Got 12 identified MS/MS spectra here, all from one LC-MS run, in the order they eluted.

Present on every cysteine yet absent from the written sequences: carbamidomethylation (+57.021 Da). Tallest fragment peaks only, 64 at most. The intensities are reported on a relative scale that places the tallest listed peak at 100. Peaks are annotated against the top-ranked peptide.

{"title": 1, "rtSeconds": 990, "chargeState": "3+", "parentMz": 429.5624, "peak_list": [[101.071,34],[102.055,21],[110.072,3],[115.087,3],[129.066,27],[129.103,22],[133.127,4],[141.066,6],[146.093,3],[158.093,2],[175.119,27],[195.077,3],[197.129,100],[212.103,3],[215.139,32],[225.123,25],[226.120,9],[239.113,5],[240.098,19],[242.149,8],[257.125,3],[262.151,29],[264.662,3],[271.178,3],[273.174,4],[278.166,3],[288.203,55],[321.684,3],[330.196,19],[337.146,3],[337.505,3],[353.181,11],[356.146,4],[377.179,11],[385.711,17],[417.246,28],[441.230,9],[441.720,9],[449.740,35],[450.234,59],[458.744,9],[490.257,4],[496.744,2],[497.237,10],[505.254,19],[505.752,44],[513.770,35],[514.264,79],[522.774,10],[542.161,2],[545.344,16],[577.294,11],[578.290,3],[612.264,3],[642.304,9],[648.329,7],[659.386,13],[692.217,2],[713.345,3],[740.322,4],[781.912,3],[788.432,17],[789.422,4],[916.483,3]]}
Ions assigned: 101.07 (imm(Q)), 102.06 (a1), 158.09 (y1-17), 175.12 (y1), 215.14 (a2), 225.12 (b2-18), 242.15 (int. LQ), 257.13 (int. QQ), 264.66 (y4-17^2), 271.18 (y2-17), 273.17 (y4^2), 288.20 (y2), 321.68 (y5-17^2), 330.20 (y5^2), 353.18 (b3-18), 385.71 (y6-18^2), 417.25 (y3), 449.74 (y7-18^2), 450.23 (y7-17^2), 458.74 (y7^2), 513.77 (y8-18^2), 514.26 (y8-17^2), 522.77 (y8^2), 545.34 (y4), 659.39 (y5), 788.43 (y6), 916.48 (y7)
What it could be:
- ELQQENKELR	99%
Probably co-isolated: TGKPEEASLDSR (3+), giving 262.15 (y2), 377.18 (y3), 577.29 (y5), 648.33 (y6), 713.35 (b7)

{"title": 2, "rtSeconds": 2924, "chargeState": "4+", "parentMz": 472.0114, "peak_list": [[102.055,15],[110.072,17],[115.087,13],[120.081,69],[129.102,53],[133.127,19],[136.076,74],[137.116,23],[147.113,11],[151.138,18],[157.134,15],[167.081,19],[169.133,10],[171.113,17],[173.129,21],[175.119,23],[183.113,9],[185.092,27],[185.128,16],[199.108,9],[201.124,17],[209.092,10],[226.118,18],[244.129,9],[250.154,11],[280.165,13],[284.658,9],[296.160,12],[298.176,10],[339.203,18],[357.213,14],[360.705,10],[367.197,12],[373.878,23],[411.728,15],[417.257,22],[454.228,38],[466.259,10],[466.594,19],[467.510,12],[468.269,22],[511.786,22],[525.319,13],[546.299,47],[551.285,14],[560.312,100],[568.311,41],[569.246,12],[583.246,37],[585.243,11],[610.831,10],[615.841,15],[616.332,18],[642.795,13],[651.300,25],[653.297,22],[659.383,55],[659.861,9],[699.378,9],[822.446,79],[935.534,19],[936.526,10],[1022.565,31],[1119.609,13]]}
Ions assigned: 102.06 (imm(E)), 136.08 (imm(Y)), 167.08 (int. PS-18), 171.11 (int. PT-28), 173.13 (int. SI-28), 175.12 (y1), 183.11 (int. SI-18), 185.09 (int. PS), 199.11 (int. PT), 201.12 (int. SI), 226.12 (b2-18), 244.13 (b2), 280.17 (int. PSI-18), 284.66 (b5^2), 296.16 (int. PPT), 298.18 (int. PSI), 339.20 (b3-18), 357.21 (b3), 373.88 (y9^3), 411.73 (y6^2), 417.26 (y3), 454.23 (b4-17), 467.51 (p-18^4), 468.27 (y7^2), 511.79 (y8^2), 546.30 (y4), 551.29 (b5-17), 560.31 (y9^2), 568.31 (b5), 610.83 (y10^2), 659.38 (y5), 699.38 (y12-17^2), 822.45 (y6), 935.53 (y7), 1022.57 (y8), 1119.61 (y9)
What it could be:
- DKLNPPTPSIYLENKR	98%

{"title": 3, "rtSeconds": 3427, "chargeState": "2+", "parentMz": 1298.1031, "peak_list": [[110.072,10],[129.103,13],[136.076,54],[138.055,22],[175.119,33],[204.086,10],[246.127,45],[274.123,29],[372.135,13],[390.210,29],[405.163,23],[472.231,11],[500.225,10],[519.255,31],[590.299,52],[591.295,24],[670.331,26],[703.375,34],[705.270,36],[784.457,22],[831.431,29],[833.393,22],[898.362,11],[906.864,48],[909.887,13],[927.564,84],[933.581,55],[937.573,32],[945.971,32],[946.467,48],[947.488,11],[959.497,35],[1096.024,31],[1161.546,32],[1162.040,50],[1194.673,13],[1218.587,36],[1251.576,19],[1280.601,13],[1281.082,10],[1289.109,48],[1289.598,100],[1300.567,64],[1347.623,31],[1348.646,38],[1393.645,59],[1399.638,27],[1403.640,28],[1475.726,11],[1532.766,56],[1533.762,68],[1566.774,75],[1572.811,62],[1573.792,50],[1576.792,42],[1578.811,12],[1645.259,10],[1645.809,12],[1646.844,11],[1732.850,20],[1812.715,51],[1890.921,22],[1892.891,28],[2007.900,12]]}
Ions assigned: 175.12 (y1), 246.13 (a2), 274.12 (b2), 390.21 (y3), 405.16 (b3), 519.26 (y4), 590.30 (y5), 703.38 (y6), 705.27 (b6), 831.43 (y7), 945.97 (y17^2), 946.47 (y17^2 13C), 959.50 (y8), 1096.02 (y20^2), 1161.55 (y21^2), 1162.04 (y21^2 13C), 1218.59 (y10), 1289.11 (p-18^2), 1289.60 (p-17^2), 1347.62 (y11), 1475.73 (y12), 1532.77 (y13), 1533.76 (y13 13C), 1645.81 (y14), 1732.85 (y15), 1890.92 (y17)
What it could be:
- CIMGQDGTSLGKECVQQLAENTR	99%

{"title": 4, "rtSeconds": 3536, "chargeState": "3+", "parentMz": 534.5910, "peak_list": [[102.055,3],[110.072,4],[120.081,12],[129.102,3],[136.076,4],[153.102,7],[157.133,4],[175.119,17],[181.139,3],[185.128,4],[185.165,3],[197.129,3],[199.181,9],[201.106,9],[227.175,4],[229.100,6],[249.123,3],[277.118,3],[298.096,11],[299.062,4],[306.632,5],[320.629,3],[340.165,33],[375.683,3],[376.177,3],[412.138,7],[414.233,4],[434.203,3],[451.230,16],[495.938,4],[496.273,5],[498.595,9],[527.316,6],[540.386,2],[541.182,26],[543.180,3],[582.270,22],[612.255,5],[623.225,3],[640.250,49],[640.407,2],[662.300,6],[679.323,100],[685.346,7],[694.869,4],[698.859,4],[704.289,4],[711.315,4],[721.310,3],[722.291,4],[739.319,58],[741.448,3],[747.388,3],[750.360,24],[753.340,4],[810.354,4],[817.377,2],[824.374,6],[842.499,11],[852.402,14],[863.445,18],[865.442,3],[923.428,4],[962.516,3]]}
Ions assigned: 102.06 (imm(E)), 110.07 (imm(H)), 120.08 (imm(F)), 157.13 (int. LA-28), 175.12 (y1), 185.13 (int. LA), 201.11 (int. PM-28), 229.10 (int. PM), 249.12 (int. FE-28), 277.12 (int. FE), 298.10 (b2), 320.63 (b5^2), 340.17 (y5^2), 375.68 (y6^2), 412.14 (b3), 434.20 (y3-17), 451.23 (y3), 541.18 (b4), 582.27 (y4), 612.26 (a5), 623.23 (b5-17), 640.25 (b5), 662.30 (y5-17), 679.32 (y5), 721.31 (b6-18), 722.29 (b6-17), 739.32 (b6), 750.36 (y6), 852.40 (b7), 863.45 (y7), 962.52 (y8)
What it could be:
- CHNEVVLAPMFER	99%

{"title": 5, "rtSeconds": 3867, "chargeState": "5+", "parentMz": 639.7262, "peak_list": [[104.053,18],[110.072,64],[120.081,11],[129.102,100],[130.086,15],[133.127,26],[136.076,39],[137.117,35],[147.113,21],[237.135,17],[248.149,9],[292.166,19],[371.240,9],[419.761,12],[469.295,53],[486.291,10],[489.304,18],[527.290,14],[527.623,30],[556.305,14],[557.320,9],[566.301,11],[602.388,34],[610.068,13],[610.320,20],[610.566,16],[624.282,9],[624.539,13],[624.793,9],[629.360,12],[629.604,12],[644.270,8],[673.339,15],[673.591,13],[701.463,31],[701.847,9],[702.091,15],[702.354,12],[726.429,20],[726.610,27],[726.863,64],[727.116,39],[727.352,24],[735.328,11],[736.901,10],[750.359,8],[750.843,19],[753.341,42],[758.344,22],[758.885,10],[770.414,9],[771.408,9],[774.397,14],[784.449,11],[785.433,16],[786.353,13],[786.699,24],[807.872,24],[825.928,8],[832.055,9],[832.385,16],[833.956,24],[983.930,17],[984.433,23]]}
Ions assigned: 110.07 (imm(H)), 129.10 (y1-18), 130.09 (y1-17), 136.08 (imm(Y)), 147.11 (y1), 292.17 (b2), 419.76 (y8^2), 469.30 (y9^2), 489.30 (y5), 527.62 (y14^3), 602.39 (y6), 750.36 (b12^2), 753.34 (b18^3), 758.34 (b6), 807.87 (b13^2), 832.06 (b20^3), 832.39 (b20^3 13C)
What it could be:
- YKVDHDERLDLDDGRWEDVHVITGALK	90%

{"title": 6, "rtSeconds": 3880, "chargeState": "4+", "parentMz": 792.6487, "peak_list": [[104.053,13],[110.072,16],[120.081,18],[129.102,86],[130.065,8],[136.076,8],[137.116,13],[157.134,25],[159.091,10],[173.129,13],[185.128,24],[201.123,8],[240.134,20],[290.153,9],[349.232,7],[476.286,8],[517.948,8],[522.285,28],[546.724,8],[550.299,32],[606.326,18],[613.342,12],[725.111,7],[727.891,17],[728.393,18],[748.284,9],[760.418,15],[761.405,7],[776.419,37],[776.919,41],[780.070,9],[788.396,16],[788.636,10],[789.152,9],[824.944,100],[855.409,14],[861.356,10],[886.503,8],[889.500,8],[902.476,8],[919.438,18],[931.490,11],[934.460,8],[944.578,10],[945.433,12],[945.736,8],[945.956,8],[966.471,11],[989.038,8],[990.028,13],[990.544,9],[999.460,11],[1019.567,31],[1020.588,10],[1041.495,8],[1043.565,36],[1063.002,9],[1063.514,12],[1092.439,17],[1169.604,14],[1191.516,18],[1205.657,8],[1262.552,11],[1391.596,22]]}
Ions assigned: 104.05 (imm(M)), 110.07 (imm(H)), 120.08 (imm(F)), 173.13 (int. LS-28), 201.12 (int. LS), 476.29 (y4), 517.95 (y14^3), 522.29 (y9^2), 546.72 (b10^2), 550.30 (y15^3), 606.33 (int. PPPGEK), 613.34 (y5), 727.89 (y13^2), 728.39 (y13^2 13C), 748.28 (b7), 760.42 (y6), 776.42 (y14^2), 776.92 (y14^2 13C), 788.40 (p-17^4), 824.94 (y15^2), 989.04 (y18^2), 1043.57 (y9), 1063.00 (b20^2), 1092.44 (b10), 1191.52 (b11), 1262.55 (b12), 1391.60 (b13)
What it could be:
- GGMMSHFLCAVAEKPPPGEKPSVFHTLSR	90%

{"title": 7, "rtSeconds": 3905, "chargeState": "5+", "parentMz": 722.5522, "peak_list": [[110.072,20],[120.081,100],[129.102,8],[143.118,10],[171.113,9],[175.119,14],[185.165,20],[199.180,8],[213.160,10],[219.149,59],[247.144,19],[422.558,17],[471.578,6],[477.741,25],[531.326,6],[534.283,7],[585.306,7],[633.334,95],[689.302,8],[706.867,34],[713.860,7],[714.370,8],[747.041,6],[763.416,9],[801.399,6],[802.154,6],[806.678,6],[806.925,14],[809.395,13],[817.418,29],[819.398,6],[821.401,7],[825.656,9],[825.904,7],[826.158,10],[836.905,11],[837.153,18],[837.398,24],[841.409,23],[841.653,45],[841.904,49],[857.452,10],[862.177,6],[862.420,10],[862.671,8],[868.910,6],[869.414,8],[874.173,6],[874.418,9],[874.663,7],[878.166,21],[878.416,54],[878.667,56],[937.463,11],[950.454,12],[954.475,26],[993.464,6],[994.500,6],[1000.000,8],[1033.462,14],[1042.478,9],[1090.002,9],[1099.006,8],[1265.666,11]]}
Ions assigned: 110.07 (imm(H)), 120.08 (imm(F)), 175.12 (y1), 219.15 (a2), 247.14 (b2), 422.56 (y11^3), 471.58 (y12^3), 477.74 (y8^2), 531.33 (y4), 534.28 (y9^2), 633.33 (y11^2), 706.87 (y12^2), 763.42 (y13^2), 806.93 (y14^2), 817.42 (y7), 857.45 (y15^2), 937.46 (y16^2), 950.45 (b24^3), 954.48 (y8), 1033.46 (b17-18^2), 1090.00 (b18-18^2), 1099.01 (b18^2), 1265.67 (y11)
What it could be:
- VFEM[+15.9949]SQDKNLYHNLCTSLFPTIHGNDEVKR	90%

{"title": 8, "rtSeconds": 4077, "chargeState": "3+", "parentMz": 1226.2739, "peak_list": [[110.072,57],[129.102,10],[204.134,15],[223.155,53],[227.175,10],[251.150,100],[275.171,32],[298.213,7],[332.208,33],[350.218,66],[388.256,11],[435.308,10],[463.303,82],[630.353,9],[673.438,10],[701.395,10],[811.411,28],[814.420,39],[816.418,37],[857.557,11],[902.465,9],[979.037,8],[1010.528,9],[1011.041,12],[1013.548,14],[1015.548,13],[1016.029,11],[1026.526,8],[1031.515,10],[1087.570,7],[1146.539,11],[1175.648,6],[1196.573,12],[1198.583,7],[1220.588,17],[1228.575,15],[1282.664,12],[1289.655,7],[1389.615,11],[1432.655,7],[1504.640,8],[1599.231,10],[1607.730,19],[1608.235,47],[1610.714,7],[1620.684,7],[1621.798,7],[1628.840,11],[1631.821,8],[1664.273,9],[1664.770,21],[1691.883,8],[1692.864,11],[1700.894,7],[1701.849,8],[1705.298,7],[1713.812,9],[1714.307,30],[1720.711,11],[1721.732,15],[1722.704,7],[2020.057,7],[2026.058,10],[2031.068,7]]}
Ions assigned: 110.07 (imm(H)), 129.10 (y1-18), 204.13 (y2), 223.16 (a2), 251.15 (b2), 275.17 (y3), 298.21 (int. IAL), 332.21 (b3-18), 350.22 (b3), 388.26 (y4), 435.31 (a4), 463.30 (b4), 630.35 (y6), 673.44 (b6), 701.40 (y7), 857.56 (b8), 902.47 (y9), 979.04 (b19^2), 1031.52 (y10), 1146.54 (y11), 1220.59 (p-17^3), 1389.62 (y13), 1504.64 (y14), 1599.23 (y31-17^2), 1607.73 (y31^2), 1608.24 (y31^2 13C), 1664.27 (y32^2), 1664.77 (y32^2 13C), 1705.30 (y33-17^2), 1713.81 (y33^2), 1714.31 (y33^2 13C), 1720.71 (y16)
What it could be:
- HLVLPIALNKEGDEVGTGITDDNEDENSANQIAGK	90%

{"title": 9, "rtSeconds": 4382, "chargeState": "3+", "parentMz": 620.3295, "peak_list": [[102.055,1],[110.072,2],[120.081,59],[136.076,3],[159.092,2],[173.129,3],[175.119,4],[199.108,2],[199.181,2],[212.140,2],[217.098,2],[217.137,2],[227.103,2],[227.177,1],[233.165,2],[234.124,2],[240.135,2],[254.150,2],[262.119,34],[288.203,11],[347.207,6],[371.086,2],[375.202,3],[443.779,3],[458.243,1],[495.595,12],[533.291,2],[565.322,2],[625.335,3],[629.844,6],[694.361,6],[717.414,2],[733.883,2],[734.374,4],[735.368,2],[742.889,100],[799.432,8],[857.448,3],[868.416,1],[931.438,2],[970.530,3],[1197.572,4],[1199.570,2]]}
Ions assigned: 102.06 (imm(E)), 120.08 (imm(F)), 175.12 (y1), 199.11 (int. PE-28), 199.18 (int. LL-28), 227.10 (int. PE), 227.18 (int. LL), 234.12 (a3), 262.12 (b3), 288.20 (y2), 347.21 (a4), 375.20 (b4), 443.78 (y7^2), 533.29 (y13^3), 565.32 (y9^2), 629.84 (y10^2), 694.36 (y11^2), 733.88 (y12-18^2), 734.37 (y12-17^2), 742.89 (y12^2), 799.43 (y13^2)
What it could be:
- GGFLPEEQDRLLSELR	99%

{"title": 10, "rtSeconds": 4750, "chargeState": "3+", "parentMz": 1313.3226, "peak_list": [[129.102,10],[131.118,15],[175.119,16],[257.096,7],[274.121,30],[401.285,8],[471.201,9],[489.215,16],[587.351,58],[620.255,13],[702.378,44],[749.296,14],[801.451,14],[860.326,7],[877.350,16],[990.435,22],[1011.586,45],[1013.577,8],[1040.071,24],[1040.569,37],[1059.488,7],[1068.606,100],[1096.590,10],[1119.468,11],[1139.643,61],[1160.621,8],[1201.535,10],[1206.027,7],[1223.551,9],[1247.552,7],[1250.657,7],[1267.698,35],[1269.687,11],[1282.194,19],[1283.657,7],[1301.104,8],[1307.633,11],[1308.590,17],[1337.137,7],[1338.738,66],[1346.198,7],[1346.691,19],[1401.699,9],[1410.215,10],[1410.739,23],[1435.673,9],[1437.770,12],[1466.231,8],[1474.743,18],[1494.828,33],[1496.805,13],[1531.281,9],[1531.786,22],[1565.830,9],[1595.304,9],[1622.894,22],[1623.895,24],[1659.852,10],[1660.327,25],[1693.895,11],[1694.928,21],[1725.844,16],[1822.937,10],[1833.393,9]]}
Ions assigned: 175.12 (y1), 274.12 (b2), 401.29 (y3), 471.20 (b4-18), 489.22 (b4), 587.35 (y5), 620.26 (b5), 702.38 (y6), 749.30 (b6), 801.45 (y7), 860.33 (b7-17), 877.35 (b7), 990.44 (b8), 1011.59 (y9), 1040.07 (y22^2), 1040.57 (y22^2 13C), 1068.61 (y10), 1096.59 (y23^2), 1119.47 (b9), 1139.64 (y11), 1160.62 (y24^2), 1247.55 (b10), 1250.66 (y12-17), 1267.70 (y12), 1307.63 (p-17^3), 1338.74 (y13), 1346.20 (y27^2), 1346.69 (y27^2 13C), 1401.70 (y28-17^2), 1410.22 (y28^2), 1435.67 (b27^2), 1466.23 (y29-17^2), 1474.74 (y29^2), 1494.83 (y15), 1531.28 (y30^2), 1531.79 (y30^2 13C), 1595.30 (y31^2), 1622.89 (y17), 1623.90 (y17 13C), 1659.85 (y32^2), 1693.90 (y18)
What it could be:
- LCSQMEQLEQENQQLKEGAAGAGVAQAGPLVDGELLR	99%

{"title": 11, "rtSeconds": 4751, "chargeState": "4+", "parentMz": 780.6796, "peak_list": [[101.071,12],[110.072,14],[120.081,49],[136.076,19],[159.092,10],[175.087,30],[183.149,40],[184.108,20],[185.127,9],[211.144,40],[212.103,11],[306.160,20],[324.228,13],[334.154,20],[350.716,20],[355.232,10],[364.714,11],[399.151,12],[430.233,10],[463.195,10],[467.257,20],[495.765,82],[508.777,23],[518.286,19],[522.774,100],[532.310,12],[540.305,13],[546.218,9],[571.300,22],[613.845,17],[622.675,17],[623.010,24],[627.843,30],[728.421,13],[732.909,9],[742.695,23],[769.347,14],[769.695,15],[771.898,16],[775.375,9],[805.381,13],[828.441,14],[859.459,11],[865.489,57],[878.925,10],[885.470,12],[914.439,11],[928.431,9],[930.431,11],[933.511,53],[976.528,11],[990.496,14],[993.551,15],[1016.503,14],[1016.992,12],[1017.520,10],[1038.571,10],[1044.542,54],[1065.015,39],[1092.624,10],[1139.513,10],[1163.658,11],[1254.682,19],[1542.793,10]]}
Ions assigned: 101.07 (imm(Q)), 110.07 (imm(H)), 136.08 (imm(Y)), 183.15 (int. PL-28), 211.14 (int. PL), 324.23 (int. LPL), 364.71 (b6^2), 430.23 (b7^2), 518.29 (b4), 522.77 (b9^2), 532.31 (y6), 540.31 (int. PLITD), 571.30 (b10^2), 622.68 (y18^3), 623.01 (y18^3 13C), 627.84 (b11^2), 728.42 (b6), 732.91 (b13^2), 771.90 (y15^2), 828.44 (y16^2), 859.46 (b7), 865.49 (y9), 933.51 (y18^2), 976.53 (y10-17), 993.55 (y10), 1038.57 (y20^2), 1044.54 (b9), 1092.62 (y11), 1163.66 (y12), 1254.68 (b11), 1542.79 (y15)
What it could be:
- [-17.0265]-QLRHPLMGQPLPLITDYAVQPHVGTGAVK	99%

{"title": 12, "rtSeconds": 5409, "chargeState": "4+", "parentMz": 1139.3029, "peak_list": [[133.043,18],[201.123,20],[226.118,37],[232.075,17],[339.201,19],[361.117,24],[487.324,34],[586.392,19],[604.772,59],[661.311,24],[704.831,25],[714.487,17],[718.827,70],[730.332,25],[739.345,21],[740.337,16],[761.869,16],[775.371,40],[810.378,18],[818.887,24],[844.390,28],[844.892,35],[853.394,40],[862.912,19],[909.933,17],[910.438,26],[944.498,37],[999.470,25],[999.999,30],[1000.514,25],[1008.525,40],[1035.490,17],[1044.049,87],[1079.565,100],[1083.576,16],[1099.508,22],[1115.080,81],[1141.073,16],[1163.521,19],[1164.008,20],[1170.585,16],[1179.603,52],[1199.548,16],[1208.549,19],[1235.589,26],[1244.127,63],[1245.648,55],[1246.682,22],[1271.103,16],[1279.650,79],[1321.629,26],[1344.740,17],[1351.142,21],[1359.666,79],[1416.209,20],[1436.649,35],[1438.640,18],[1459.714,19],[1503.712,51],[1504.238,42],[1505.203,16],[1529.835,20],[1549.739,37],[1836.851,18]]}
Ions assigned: 133.04 (imm(C(cam))), 201.12 (a2), 226.12 (int. PQ), 232.08 (int. CA), 339.20 (int. PQL), 361.12 (int. CAE), 487.32 (y4), 586.39 (y5), 714.49 (y6), 718.83 (b12^2), 775.37 (b13^2), 810.38 (b14-17^2), 818.89 (b14^2), 853.39 (b15-18^2), 909.93 (b16-18^2), 910.44 (b16-17^2), 944.50 (y16^2), 1008.53 (y17^2), 1044.05 (y18^2), 1079.57 (y19^2), 1115.08 (y20^2), 1163.52 (b20^2), 1179.60 (y21^2), 1244.13 (y22^2), 1279.65 (y23^2), 1351.14 (y24-17^2), 1359.67 (y24^2), 1416.21 (y25^2), 1436.65 (b12), 1459.71 (y26^2), 1529.84 (y13), 1549.74 (b13)
What it could be:
- LDPQLQLHCSDEISSLCAEEAAAQEQTGQVEECLKVNLLK	90%

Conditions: Derived from Homo sapiens. Sample details: extract: whole proteome; method: triplex SILAC (light/medium/heavy), basic reversed-phase fractionation, Q Exactive; silac mix: light DMSO, medium lenalidomide 1 uM, heavy lenalidomide 10 uM; fraction: 05. Digest: trypsin. Which fragmentation method? HCD.